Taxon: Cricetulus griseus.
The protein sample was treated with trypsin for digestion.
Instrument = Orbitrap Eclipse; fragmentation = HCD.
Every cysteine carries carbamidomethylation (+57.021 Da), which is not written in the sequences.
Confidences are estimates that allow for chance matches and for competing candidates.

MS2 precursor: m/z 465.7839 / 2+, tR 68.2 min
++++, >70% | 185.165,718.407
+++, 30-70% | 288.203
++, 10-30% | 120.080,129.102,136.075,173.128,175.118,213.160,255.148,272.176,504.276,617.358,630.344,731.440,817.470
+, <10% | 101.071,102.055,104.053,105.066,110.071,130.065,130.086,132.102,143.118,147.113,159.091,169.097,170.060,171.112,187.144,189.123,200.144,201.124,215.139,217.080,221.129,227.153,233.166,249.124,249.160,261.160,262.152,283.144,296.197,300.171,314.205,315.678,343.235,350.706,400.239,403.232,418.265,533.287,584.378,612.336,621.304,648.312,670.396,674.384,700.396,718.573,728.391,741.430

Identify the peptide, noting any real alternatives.
IVTITDLR (prob. 0.99)

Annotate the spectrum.
m/z 173.128: internal-VT-CO
m/z 175.118: y1
m/z 185.165: a2
m/z 187.144: internal-TI-CO
m/z 201.124: internal-VT
m/z 213.160: b2
m/z 215.139: internal-TI
m/z 217.080: internal-TD
m/z 288.203: y2
m/z 296.197: b3-H2O
m/z 314.205: b3
m/z 350.706: y6-H2O++
m/z 400.239: y7-H2O++
m/z 403.232: y3
m/z 504.276: y4
m/z 617.358: y5
m/z 700.396: y6-H2O
m/z 718.407: y6
m/z 817.470: y7